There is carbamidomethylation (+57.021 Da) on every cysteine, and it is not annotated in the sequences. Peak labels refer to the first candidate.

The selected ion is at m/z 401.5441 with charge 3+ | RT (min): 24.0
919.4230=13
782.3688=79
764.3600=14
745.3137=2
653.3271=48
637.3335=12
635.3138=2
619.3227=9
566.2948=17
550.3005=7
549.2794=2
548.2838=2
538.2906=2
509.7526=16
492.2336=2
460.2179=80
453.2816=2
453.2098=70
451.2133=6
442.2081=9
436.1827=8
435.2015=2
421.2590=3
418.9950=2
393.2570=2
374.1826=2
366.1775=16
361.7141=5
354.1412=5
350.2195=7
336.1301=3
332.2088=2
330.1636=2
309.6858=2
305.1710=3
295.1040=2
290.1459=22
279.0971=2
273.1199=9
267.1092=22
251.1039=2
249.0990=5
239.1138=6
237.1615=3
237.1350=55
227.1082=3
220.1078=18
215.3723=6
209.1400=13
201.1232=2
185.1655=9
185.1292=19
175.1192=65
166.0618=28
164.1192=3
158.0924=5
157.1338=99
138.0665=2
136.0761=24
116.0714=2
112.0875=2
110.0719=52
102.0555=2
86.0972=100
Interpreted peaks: y1 +R at 175.1192, y2 +D at 290.1459, y3 +Y at 453.2098, y3++ at 227.1082, y4 +I at 566.2948, y5 +S at 653.3271, y6 +E at 782.3688, y7 +H at 919.4230, y7++ at 460.2179, y8++ +V at 509.7526, b2 +AL at 185.1292, b4 +VH at 421.2590, b5 +E at 550.3005, b6 +S at 637.3335, y1-NH3 at 158.0924, y2-NH3 at 273.1199, y3-H2O at 435.2015, y3-NH3 at 436.1827, y4-H2O at 548.2838, y5-H2O at 635.3138, y6-H2O at 764.3600, y7-H2O++ at 451.2133, b6-H2O at 619.3227, a2 at 157.1338, internal SI at 201.1232, internal VH-CO at 209.1400, internal VH at 237.1350, internal HE-CO at 239.1138, internal HE-H2O at 249.0990, internal YD-CO at 251.1039, internal HE at 267.1092, internal YD at 279.0971, internal HES-H2O at 336.1301, internal LVH at 350.2195, internal HES at 354.1412, internal VHE at 366.1775, immonium L/I at 86.0972, immonium E at 102.0555, immonium H at 110.0719, immonium R-NH3 at 112.0875, immonium Y at 136.0761
Plausible peptides:
1) ALVHESIYDR - high
Precursor mass error: +1.1 ppm; Matched intensity: 90%; Bonds covered: 8 of 9; Order taken from the database: A1-L2

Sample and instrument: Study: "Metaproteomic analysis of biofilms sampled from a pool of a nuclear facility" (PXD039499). The sample: organism: biofilm bacterial community (Sphingomonas, Caulobacter, Acidovorax); material: biofilm scraped from pool wall; setting: storage pool for radioactive materials in a nuclear facility. The proteins underwent trypsin digestion. The instrument in this experiment was Q Exactive HF.